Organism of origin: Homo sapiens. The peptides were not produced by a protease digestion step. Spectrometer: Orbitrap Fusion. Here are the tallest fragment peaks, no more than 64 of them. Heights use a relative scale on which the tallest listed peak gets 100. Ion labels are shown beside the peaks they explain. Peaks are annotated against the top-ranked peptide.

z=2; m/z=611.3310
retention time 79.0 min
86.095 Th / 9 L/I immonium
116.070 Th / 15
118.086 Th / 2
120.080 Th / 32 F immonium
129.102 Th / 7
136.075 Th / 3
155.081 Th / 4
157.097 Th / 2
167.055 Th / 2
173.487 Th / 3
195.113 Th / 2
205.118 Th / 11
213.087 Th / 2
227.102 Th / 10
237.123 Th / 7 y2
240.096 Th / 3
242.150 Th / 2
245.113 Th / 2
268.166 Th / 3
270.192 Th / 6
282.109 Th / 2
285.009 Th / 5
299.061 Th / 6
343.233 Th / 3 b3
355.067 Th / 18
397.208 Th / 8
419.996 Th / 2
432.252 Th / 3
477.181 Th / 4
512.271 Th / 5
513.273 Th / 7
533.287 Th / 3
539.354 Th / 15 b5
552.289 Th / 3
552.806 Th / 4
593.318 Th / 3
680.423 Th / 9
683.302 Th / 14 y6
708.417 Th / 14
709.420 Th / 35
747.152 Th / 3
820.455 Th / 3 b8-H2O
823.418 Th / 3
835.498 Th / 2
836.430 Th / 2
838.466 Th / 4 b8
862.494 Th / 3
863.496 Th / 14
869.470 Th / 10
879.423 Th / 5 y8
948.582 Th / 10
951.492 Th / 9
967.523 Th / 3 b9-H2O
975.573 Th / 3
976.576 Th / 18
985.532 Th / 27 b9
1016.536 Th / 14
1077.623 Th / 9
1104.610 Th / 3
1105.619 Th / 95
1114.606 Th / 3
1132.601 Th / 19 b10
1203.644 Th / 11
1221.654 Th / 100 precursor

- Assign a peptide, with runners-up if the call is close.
  #1 KLTPVPDSFFA	almost certain, 99%
Likely co-fragmented peptide: RLPPPFPGLEP, 2+, precursor 610.35. Ions: y1 116.070, y2 245.113, b2 270.192, y5 512.271, b6 708.417, b8 862.494, b9 975.573, b10 1104.610